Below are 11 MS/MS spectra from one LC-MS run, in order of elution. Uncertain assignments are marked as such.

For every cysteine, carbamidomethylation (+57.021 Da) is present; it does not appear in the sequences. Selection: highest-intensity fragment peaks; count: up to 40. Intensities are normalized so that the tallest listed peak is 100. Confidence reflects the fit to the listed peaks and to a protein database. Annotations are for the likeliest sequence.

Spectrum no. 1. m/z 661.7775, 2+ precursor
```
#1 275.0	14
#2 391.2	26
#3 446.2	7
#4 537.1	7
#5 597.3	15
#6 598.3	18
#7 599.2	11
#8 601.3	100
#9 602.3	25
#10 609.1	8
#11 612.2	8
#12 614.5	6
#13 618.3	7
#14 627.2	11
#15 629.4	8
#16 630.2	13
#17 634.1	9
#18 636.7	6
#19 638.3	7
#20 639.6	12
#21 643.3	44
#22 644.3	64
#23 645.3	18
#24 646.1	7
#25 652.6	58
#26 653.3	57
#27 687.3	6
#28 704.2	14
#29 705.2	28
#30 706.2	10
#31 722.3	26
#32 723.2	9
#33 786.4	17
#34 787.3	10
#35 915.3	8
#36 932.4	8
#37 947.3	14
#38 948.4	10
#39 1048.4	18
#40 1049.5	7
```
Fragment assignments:
  601.3 y(5)
  652.6 parent-H2O 2+
  705.2 b(6)-NH3
  722.3 b(6)
  391.2 y(3)
  602.3 y(5) isotope
  1048.4 y(9)
  704.2 b(6)-H2O
  275.0 b(2)
  947.3 y(8)
  706.2 b(6)-NH3 isotope
  787.3 y(7)
  948.4 y(8) isotope
  723.2 b(6) isotope
  932.4 b(8)
  915.3 b(8)-NH3
  1049.5 y(9) isotope
Suggested sequence: CNTCGQ(+0.98)PITDR, 90%; alternatively CN(+0.98)TCGQPITDR, 5%
The doubt is over which residue is modified.

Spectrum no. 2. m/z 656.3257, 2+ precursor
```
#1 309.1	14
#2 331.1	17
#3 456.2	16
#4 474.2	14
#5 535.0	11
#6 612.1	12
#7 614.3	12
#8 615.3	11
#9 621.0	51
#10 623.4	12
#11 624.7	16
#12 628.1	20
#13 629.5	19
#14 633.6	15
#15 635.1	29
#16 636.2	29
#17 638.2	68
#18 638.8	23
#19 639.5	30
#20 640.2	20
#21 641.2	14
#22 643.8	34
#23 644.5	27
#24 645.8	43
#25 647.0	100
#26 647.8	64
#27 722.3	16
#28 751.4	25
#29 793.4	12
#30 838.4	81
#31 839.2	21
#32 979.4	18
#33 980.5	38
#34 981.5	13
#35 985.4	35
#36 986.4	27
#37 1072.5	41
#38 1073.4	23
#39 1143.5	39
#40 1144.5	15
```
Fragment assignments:
  647.0 parent-H2O 2+
  838.4 y(8)
  621.0 y(12) 2+
  1072.5 y(10)
  1143.5 y(11)
  985.4 y(9)
  986.4 y(9) isotope
  751.4 y(7)
  1073.4 y(10) isotope
  839.2 y(8) isotope
  456.2 b(5)-H2O
  1144.5 y(11) isotope
  309.1 b(4)-H2O
  474.2 b(5)
Suggested sequence: APASFSSSSTLEK, 99%

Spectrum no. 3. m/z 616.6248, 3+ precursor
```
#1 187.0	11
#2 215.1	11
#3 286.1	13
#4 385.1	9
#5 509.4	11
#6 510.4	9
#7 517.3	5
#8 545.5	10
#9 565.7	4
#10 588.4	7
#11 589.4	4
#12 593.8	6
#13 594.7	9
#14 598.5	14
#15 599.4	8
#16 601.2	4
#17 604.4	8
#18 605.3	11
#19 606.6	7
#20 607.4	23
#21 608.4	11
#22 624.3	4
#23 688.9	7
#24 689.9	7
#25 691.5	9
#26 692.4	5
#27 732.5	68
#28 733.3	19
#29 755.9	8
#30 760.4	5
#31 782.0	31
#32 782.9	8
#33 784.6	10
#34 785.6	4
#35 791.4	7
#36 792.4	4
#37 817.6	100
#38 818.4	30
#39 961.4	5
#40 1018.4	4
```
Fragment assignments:
  817.6 y(15) 2+
  732.5 y(13) 2+
  782.0 y(14) 2+
  286.1 b(3)
  215.1 b(2)
  187.0 a(2)
  545.5 y(15) 3+
  691.5 y(5)
  385.1 b(4)
  688.9 y(12) 2+
  692.4 y(5) isotope
  601.2 b(6)
  624.3 y(11) 2+
Suggested sequence: DVAVSEEVGQ(+0.98)AACEARR, 70%

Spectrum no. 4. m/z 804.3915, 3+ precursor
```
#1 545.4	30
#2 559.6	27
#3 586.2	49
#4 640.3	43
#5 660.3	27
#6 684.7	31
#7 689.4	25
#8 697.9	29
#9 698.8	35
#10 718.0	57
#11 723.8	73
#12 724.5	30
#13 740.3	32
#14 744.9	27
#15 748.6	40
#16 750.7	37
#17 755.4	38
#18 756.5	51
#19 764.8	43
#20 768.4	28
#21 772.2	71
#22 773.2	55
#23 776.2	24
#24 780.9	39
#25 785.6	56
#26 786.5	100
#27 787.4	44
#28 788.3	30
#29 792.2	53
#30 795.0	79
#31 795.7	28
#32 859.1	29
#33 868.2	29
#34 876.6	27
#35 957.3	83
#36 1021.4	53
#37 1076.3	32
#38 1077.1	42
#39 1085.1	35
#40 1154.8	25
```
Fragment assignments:
  957.3 y(16) 2+
  1021.4 y(17) 2+
  764.8 b(12) 2+
  755.4 y(7)
  1085.1 y(18) 2+
  684.7 y(12) 2+
  868.2 y(15)-H2O 2+
Suggested sequence: LEQQCQQQQQQ(+0.98)VEGLTHSLK, 25%; alternatively LEQQCQQQQQ(+0.98)QVEGLTHSLK, 15%; alternatively LEQQ(+0.98)CQQQQQQVEGLTHSLK, 15%; alternatively LEQQCQQQQ(+0.98)QQVEGLTHSLK, 10%
The doubt is over which residue is modified.

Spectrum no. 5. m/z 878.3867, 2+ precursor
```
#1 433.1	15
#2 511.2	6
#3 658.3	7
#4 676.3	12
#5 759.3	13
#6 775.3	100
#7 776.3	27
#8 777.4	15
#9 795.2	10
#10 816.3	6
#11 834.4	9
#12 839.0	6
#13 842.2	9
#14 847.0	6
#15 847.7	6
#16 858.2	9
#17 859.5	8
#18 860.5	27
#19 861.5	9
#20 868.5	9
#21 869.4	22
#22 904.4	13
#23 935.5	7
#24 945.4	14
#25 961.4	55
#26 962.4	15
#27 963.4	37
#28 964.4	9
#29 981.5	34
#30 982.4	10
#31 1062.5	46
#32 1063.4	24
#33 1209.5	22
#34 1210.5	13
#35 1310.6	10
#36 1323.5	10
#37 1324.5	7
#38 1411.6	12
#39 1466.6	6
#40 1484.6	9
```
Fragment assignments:
  775.3 y(6)
  961.4 y(8)
  1062.5 y(9)
  963.4 b(10)-H2O
  981.5 b(10)
  776.3 y(6) isotope
  1063.4 y(9) isotope
  1209.5 y(10)
  869.4 parent-H2O 2+
  962.4 y(8) isotope
  904.4 y(7)
  1210.5 y(10) isotope
  1411.6 y(12)
  676.3 b(7)-H2O
  1310.6 y(11)
  795.2 b(8)
  982.4 b(10) isotope
  964.4 b(10)-H2O isotope
  1484.6 b(14)
  834.4 b(9)-H2O
  1324.5 b(13)
  1466.6 b(14)-H2O
Suggested sequence: ASSVTTFTGEPN(+0.98)MCPR, 90%

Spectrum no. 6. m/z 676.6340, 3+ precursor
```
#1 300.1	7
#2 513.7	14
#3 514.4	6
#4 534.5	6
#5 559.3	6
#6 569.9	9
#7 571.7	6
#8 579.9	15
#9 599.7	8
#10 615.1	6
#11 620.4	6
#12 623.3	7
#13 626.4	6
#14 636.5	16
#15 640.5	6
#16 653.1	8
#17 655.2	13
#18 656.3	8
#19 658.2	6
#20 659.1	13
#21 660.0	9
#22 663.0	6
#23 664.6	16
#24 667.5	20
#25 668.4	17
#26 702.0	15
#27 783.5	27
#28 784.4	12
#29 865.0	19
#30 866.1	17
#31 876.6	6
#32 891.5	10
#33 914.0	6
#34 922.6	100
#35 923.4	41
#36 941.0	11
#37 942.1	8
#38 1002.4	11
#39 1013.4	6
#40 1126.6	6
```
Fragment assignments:
  922.6 y(14) 2+
  783.5 y(12) 2+
  865.0 y(13) 2+
  636.5 y(10) 2+
  702.0 y(11) 2+
  579.9 y(9) 2+
  513.7 b(8) 2+
  1002.4 y(8)
  599.7 b(10) 2+
  653.1 y(15) 3+
  300.1 b(3)
  626.4 b(5)
Suggested sequence: ALDYYMLRN(+0.98)GDTM(+15.99)EYR, 90%

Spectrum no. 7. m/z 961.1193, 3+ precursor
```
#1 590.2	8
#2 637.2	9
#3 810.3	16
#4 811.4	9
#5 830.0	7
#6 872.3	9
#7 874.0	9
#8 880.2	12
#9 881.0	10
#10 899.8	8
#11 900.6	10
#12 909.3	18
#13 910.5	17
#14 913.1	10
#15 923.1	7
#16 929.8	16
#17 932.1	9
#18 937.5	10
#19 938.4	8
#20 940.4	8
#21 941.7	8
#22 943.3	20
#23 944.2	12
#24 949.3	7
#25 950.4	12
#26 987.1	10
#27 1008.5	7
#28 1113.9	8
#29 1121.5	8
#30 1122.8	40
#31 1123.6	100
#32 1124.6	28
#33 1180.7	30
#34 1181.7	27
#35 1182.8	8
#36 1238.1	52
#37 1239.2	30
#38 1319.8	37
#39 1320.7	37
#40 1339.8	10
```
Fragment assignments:
  1238.1 y(24) 2+
  1122.8 y(22) 2+
  1319.8 y(25) 2+
  1180.7 y(23) 2+
  909.3 y(9)
  810.3 y(8)
  1339.8 b(26) 2+
  987.1 b(19) 2+
  937.5 b(18) 2+
  900.6 y(18) 2+
  637.2 b(6)
  932.1 y(27) 3+
  811.4 y(8) isotope
  1121.5 y(11) or b(11)-H2O
  590.2 y(6)
  1113.9 y(22)-H2O 2+
  1008.5 y(10)
Suggested sequence: SGVYDDPSCTGNVN(+0.98)HGVLVVGYGTLDGK, 40%; alternatively SGVYDDPSCTGN(+0.98)VNHGVLVVGYGTLDGK, 40%
The doubt is over which residue is modified.

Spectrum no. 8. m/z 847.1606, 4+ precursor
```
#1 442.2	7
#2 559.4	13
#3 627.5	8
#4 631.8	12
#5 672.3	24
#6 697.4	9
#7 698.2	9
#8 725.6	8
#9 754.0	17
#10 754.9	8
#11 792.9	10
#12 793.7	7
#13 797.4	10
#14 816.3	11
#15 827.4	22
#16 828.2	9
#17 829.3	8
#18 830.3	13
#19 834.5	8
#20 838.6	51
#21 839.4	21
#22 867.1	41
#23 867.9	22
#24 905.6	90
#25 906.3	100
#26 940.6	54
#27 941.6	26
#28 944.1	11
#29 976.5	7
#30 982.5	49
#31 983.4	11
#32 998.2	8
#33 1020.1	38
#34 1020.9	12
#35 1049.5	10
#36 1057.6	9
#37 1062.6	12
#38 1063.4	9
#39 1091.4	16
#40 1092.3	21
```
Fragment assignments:
  906.3 b(8)
  905.6 y(25) 3+
  940.6 y(17) 2+
  838.6 y(15) 2+
  982.5 y(27) 3+
  867.1 y(16) 2+
  1020.1 y(28) 3+
  672.3 b(6)
  827.4 b(15) 2+ or y(23) 3+
  754.0 b(14) 2+
  559.4 y(9) 2+ or y(15) 3+
  1062.6 b(10) or y(29) 3+
  697.4 b(13) 2+
  627.5 y(17) 3+
  442.2 b(4)
Suggested sequence: ISQIDDPHVGPAYIFGPDSN(+0.98)SGQVAQYHFPK, 30%; alternatively ISQIDDPHVGPAYIFGPDSNSGQ(+0.98)VAQYHFPK, 25%; alternatively ISQIDDPHVGPAYIFGPDSNSGQVAQ(+0.98)YHFPK, 25%
The doubt is over which residue is modified.

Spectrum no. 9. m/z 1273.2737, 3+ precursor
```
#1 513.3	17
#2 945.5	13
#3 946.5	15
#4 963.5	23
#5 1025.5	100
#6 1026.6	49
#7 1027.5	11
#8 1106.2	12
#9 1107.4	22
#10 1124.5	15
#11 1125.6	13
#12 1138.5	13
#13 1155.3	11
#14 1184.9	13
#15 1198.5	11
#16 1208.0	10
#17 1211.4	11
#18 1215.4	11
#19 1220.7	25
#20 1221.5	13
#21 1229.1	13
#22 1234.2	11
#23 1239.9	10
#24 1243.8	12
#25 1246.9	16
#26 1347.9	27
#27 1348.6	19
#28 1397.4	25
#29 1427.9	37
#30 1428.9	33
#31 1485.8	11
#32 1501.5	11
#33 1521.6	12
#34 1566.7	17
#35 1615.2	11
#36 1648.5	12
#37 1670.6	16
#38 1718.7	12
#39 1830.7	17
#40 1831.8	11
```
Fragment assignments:
  1025.5 y(10)
  1026.6 y(10) isotope
  1427.9 y(25) 2+
  1347.9 y(24) 2+
  963.5 b(8)
  1348.6 b(11)
  513.3 y(10) 2+
  946.5 b(8)-NH3
  945.5 b(8)-H2O
  1138.5 y(11)
  1648.5 y(29) 2+
Suggested sequence: EQTYNTLLCPQDTELQDNWSLELPPNVVEGSAR at M+1, 40%; alternatively EQTYNTLLCPQDTELQDN(+0.98)WSLELPPNVVEGSAR, 5%

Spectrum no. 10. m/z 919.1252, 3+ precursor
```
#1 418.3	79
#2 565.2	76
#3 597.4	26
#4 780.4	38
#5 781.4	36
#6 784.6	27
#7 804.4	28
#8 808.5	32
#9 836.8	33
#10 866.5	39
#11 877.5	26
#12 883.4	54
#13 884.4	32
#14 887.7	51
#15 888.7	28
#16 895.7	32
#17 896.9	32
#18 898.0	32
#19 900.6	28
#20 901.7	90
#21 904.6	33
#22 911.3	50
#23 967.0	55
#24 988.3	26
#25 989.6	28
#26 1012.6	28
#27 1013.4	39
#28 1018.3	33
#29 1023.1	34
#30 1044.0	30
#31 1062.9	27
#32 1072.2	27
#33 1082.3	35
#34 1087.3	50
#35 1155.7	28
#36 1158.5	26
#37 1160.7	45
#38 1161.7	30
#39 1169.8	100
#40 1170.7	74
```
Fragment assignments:
  1169.8 b(20) 2+
  418.3 y(4)
  565.2 y(5)
  883.4 b(8)
  911.3 y(8)
  1160.7 b(20)-H2O 2+
  866.5 b(15) 2+
  780.4 y(7)
  1023.1 y(18) 2+
  884.4 b(8) isotope
  988.3 b(17) 2+
  597.4 b(5)
  1158.5 b(10)
Suggested sequence: LLQELNATQFN(+0.98)ITDEIMSQFPSSK, 40%; alternatively LLQELNATQ(+0.98)FNITDEIMSQFPSSK, 20%; alternatively LLQELN(+0.98)ATQFNITDEIMSQFPSSK, 15%
The doubt is over which residue is modified.

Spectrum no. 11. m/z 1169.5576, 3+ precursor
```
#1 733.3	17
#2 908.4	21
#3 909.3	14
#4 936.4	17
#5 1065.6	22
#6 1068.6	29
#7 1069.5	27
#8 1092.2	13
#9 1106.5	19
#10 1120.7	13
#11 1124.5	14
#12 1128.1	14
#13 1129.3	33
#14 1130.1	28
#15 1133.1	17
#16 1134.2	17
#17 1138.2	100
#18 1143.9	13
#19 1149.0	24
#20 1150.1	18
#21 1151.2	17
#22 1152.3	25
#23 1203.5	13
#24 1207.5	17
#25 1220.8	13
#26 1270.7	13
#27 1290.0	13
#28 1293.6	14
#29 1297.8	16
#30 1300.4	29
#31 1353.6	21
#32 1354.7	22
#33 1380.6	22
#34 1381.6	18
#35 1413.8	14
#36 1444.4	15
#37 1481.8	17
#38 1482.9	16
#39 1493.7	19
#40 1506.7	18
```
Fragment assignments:
  1068.6 y(10)
  1354.7 y(12) isotope
  1353.6 y(12)
  908.4 b(9)
  1481.8 y(14)
  1207.5 b(11)
  1482.9 y(14) isotope
  909.3 b(9) isotope
Suggested sequence: HSVGNDANIWLGLNDM(+15.99)AAEGAWVDMTGGLLAYK at M+1, 50%

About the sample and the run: This sample is of Mus musculus origin. Sample details: material: aortic arch; genotype: Ldlr knockout; medium: high-fat diet; time: 15 weeks of treatment; treatment: control antisense oligonucleotide (ASO-CT). The peptides result from digestion with trypsin. Instrument: Orbitrap Fusion Lumos (fragmentation by CID). Fragment masses are of low resolution, good to about 0.5 m/z.